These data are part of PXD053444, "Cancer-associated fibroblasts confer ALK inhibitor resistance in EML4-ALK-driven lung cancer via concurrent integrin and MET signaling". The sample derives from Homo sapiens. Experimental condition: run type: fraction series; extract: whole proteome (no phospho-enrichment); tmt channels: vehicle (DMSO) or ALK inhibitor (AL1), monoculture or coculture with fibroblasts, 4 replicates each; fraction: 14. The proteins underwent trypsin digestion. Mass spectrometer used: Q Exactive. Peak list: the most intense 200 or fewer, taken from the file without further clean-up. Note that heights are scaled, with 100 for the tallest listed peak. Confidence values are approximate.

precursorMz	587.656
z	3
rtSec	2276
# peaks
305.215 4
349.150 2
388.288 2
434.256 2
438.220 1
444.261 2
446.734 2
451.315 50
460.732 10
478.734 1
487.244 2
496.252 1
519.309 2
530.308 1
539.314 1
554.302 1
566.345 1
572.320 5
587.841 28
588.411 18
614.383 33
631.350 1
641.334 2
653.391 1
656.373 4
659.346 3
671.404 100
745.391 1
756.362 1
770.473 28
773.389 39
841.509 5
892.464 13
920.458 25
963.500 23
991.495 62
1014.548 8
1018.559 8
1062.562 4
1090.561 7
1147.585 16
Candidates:
1. SRVTQSNFAVGYK[TMTpro] - 0.99
PTMs: a TMTpro tag on K13
Share of listed intensity explained: 85%
Bond coverage: 9 of 12
Source protein: Non-selective voltage-gated ion channel VDAC1 (VDAC1, P21796)
Location: 162-174
Organism: Homo sapiens
Precursor neutral mass: 1759.946 Da
Assignments: y3 671.404, b9 991.495, y1 451.315, b7 773.389, y2 614.383, y4 770.473, b8 920.458, a9 963.500, b11 1147.585, a8 892.464, b8++ 460.732, b10 1090.561, y5 841.509, b5 572.320, a10 1062.562, cleaved tag 305.215, b6 659.346, b4 444.261, b9-H2O++ 487.244, b6-H2O 641.334, int SNF 349.150, a7 745.391, y3-H2O 653.391, b9++ 496.252, b7-NH3 756.362, b5-H2O 554.302, a6 631.350